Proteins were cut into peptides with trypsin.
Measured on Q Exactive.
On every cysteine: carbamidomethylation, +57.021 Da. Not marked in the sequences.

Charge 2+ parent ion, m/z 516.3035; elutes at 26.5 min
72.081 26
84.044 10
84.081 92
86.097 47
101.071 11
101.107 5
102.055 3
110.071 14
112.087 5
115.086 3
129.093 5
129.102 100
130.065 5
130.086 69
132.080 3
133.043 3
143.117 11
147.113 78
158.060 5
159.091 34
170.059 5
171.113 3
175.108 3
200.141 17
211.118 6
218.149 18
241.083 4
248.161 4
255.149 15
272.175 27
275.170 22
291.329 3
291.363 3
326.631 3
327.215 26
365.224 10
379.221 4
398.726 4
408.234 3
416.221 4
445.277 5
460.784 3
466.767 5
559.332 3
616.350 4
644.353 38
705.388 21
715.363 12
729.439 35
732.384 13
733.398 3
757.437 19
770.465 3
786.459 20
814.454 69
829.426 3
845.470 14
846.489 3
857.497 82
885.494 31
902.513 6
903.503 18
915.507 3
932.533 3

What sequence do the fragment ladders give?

A neutral mass of 1030.592 Da follows from the precursor at m/z 516.3035 with charge 2+.

y series read C-terminus first; origin at water plus a proton (19.018):
y1 147.113: +128.095 = K
y2 218.149: +71.036 = A
y3 275.170: +57.021 = G
y5 445.277: +170.107 = tentatively A + V, or G + L/I, order unknown
y7 705.388: +260.111 = tentatively L/I + M(+15.99), or P + Y, order unknown
y9 932.533: +227.145 = tentatively A + R, or K + V, or L/I + N, or Q + V, order unknown
Remaining mass between the last y ion and MH+: 99.07 = V

b series, reading in from the N-terminus, initial value a proton (1.007):
b2 171.113: +170.106 = tentatively A + V, or G + L/I, order unknown
b3 327.215: +156.102 = R
b? 644.353: +317.138 = tentatively M + W, order unknown
b? 757.437: +113.084 = L/I
b? 814.454: +57.017 = G
b? 885.494: +71.040 = A
From: last b ion; to: whole peptide (MH+ - H2O); difference: 128.10 = K

Given the precursor mass, the b ion at 171.113 and the y ion at 932.533 break bonds that are 71.04 apart: A
Given the precursor mass, the b ion at 644.353 and the y ion at 445.277 break bonds that are 57.02 apart: G

That gives VAR[260.111 Da]GLGAK; these steps do not settle the rest. Any L could be I.

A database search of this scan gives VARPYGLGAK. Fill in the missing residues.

The gap of 260.111 is PY, calculated 260.116.
The whole peptide comes to 1030.592 Da, against 1030.592 measured.

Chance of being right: 99%
Annotation:
imm(V): 72.081
imm(K-17): 84.081
imm(L/I): 86.097
imm(K): 101.107
imm(R-17): 112.087
y1-18: 129.102
y1-17: 130.086
a2: 143.117
y1: 147.113
b2: 171.113
y2-18: 200.141
y2: 218.149
y3: 275.170
b3: 327.215
b7(2+): 379.221
b8-18(2+): 398.726
y5: 445.277
y9(2+): 466.767
b6: 644.353
y7: 705.388
a7: 729.439
b7: 757.437
a8: 786.459
b8: 814.454
a9: 857.497
b9: 885.494
y9-17: 915.507
y9: 932.533